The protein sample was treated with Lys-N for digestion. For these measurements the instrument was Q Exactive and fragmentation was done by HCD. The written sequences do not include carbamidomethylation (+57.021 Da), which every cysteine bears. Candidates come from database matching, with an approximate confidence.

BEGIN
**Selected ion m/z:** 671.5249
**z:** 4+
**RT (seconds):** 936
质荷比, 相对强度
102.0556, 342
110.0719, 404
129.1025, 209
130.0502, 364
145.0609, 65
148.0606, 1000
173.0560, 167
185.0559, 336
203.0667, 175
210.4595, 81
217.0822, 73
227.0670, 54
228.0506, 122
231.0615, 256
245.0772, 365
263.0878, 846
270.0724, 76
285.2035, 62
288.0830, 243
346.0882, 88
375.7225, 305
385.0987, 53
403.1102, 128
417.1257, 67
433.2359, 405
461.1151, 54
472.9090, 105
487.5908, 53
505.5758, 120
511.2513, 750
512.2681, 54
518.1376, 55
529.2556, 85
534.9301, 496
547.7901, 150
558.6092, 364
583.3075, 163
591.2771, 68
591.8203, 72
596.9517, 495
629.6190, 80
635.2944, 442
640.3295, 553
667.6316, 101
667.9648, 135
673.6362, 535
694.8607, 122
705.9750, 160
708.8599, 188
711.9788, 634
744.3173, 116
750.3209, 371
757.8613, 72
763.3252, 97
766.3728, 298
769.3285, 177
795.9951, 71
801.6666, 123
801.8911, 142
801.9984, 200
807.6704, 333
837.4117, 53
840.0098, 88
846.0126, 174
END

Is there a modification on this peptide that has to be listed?
None.

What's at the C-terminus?
That is glutamate (E).

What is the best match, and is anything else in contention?
1. KRPRPDDSAAANHDAADDDDDGDDE	very high

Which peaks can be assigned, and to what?
| m/z | ion |
|---|---|
| 102.0556 | imm(E) |
| 110.0719 | imm(H) |
| 130.0502 | y1-H2O |
| 145.0609 | internal DG-CO |
| 148.0606 | y1 |
| 173.0560 | internal DG |
| 185.0559 | internal DS-H2O |
| 203.0667 | internal DS |
| 231.0615 | internal DD |
| 245.0772 | y2-H2O |
| 263.0878 | y2 |
| 285.2035 | b2 |
| 288.0830 | internal DDG |
| 346.0882 | internal DDD |
| 375.7225 | b6++ |
| 403.1102 | internal DDDG |
| 417.1257 | y4-H2O |
| 433.2359 | b7++ |
| 461.1151 | internal DDDD |
| 472.9090 | b13+++ |
| 511.2513 | b14+++ |
| 512.2681 | b9++ |
| 534.9301 | b15+++ |
| 547.7901 | b10++ |
| 558.6092 | b16+++ |
| 583.3075 | b11++ |
| 596.9517 | b17+++ |
| 635.2944 | b18+++ |
| 640.3295 | b12++ |
| 673.6362 | b19+++ |
| 708.8599 | b13++ |
| 711.9788 | b20+++ |
| 750.3209 | b21+++ |
| 757.8613 | b14-NH3++ |
| 766.3728 | b14++ |
| 769.3285 | b22+++ |
| 801.8911 | b15++ |
| 807.6704 | b23+++ |
| 837.4117 | b16++ |
| 846.0126 | b24+++ |

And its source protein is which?
High mobility group protein (A0A1I8IJA4), residues 171 to 195.

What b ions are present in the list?
b2, b6, b7, b9, b10, b11, b12, b13, b14, b15, b16, b17, b18, b19, b20, b21, b22, b23 and b24.

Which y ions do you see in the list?
y1 and y2.